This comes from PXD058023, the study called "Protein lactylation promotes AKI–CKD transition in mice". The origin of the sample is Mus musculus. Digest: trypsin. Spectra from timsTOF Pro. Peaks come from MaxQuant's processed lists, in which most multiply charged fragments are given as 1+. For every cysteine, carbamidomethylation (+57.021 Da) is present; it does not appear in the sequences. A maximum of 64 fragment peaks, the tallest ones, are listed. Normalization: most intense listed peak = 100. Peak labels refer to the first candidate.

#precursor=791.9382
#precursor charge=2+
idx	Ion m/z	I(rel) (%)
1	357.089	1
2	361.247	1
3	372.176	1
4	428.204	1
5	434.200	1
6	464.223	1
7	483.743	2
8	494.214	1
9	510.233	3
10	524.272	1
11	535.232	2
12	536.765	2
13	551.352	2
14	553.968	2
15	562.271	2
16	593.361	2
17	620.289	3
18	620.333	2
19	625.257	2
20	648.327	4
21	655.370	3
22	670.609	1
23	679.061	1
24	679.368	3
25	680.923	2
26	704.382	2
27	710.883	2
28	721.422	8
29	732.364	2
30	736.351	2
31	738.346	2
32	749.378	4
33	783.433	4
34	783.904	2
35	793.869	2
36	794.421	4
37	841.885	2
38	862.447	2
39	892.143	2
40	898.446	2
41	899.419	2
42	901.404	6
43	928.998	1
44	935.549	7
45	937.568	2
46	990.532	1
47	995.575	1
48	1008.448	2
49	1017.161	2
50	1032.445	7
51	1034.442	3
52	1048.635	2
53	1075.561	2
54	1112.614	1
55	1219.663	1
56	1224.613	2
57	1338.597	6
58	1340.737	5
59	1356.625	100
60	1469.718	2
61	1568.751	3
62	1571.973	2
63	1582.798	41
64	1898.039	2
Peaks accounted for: y5 = 593.361; y6 +Q = 721.422; y7 +K(+86.04) = 935.549; y8 +I = 1048.635; y10 +EY = 1340.737; b3 +LEE = 372.176; b4 +Y = 535.232; b5 +I = 648.327; b6 +K(+86.04) = 862.447; b9 +QFS = 1224.613; precursor-NH3++ = 783.433
What it could be: {"LEEYIK(+86.04)QFSIVK": "about even"}